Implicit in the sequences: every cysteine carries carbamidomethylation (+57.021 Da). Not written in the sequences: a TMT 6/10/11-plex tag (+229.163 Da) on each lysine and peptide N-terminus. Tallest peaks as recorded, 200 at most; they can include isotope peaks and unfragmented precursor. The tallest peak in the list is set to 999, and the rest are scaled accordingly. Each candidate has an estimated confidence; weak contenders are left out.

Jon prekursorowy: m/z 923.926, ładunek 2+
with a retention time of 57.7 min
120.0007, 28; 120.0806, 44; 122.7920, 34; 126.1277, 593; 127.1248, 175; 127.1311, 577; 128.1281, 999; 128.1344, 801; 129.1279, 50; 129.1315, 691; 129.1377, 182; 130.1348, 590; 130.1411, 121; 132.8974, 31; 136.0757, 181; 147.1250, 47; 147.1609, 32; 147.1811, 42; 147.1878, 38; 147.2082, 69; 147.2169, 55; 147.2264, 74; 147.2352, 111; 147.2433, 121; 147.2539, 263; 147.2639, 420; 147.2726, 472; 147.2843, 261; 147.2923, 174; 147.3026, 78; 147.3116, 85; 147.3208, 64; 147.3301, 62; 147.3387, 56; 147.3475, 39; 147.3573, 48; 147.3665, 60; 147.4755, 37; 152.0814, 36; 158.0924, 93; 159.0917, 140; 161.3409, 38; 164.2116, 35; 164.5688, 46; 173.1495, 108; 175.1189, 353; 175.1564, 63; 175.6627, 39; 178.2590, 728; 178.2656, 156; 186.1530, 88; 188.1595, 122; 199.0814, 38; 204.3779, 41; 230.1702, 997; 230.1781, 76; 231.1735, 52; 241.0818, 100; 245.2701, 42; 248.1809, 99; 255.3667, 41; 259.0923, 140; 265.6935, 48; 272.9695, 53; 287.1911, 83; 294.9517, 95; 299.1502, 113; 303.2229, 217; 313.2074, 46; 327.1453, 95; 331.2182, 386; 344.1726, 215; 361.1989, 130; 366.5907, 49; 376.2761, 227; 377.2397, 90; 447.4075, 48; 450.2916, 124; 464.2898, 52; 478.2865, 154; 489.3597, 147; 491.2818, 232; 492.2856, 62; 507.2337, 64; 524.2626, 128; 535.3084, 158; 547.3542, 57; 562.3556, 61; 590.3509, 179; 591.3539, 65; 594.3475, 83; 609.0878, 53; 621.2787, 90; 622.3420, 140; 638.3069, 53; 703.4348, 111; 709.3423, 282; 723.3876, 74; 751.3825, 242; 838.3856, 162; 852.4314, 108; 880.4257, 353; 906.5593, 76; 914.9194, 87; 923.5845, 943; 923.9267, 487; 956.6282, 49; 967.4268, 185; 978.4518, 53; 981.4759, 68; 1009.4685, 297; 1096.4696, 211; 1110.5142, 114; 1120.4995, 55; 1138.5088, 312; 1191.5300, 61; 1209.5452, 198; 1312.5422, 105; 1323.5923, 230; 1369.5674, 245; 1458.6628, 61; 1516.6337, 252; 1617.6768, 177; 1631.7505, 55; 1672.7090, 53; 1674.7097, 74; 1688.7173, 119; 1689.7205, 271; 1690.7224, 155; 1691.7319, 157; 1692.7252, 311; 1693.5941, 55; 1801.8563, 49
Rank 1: TFGSEEEEANYWR, 99%
PTMs: only the fixed ones
Molecular formula: C79[13C]4H116N19[15N]O28
Calculated monoisotopic mass: 1845.8372 Da
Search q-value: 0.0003
Order not shown by the fragments: none
Annotation: 120.0806 (immonium F), 126.1277 (tag reporter), 127.1248 (tag reporter), 127.1311 (tag reporter), 128.1281 (tag reporter), 128.1344 (tag reporter), 129.1279 (tag reporter), 129.1315 (tag reporter), 129.1377 (tag reporter), 130.1348 (tag reporter), 130.1411 (tag reporter), 136.0757 (immonium Y), 158.0924 (y1-NH3), 159.0917 (immonium W), 175.1189 (y1), 230.1702 (intact tag), 231.1735 (intact tag iso1), 241.0818 (int EE-H2O), 259.0923 (int EE), 303.2229 (a1), 331.2182 (b1), 344.1726 (y2-NH3), 361.1989 (y2), 450.2916 (a2), 478.2865 (b2), 507.2337 (y3-NH3), 524.2626 (y3), 535.3084 (b3), 594.3475 (a4), 621.2787 (y4-NH3), 622.3420 (b4), 638.3069 (y4), 709.3423 (y5), 723.3876 (a5), 751.3825 (b5), 838.3856 (y6), 852.4314 (a6), 880.4257 (b6), 914.9194 (p-H2O++), 923.9267 (p++), 967.4268 (y7), 981.4759 (a7), 1009.4685 (b7), 1096.4696 (y8), 1110.5142 (a8), 1120.4995 (b8-H2O), 1138.5088 (b8), 1191.5300 (b9-H2O), 1209.5452 (b9), 1312.5422 (y10), 1323.5923 (b10), 1369.5674 (y11), 1516.6337 (y12)

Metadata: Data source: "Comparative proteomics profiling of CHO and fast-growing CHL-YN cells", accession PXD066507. The sample comes from Cricetulus griseus. Recorded for this sample: tmt channels: CHO-K1-IgG cells, CHL-YN-IgG cells, lung tissue (triplicates); fraction: 23. Proteolysis: trypsin. Data were collected with HCD fragmentation on Orbitrap Fusion Lumos.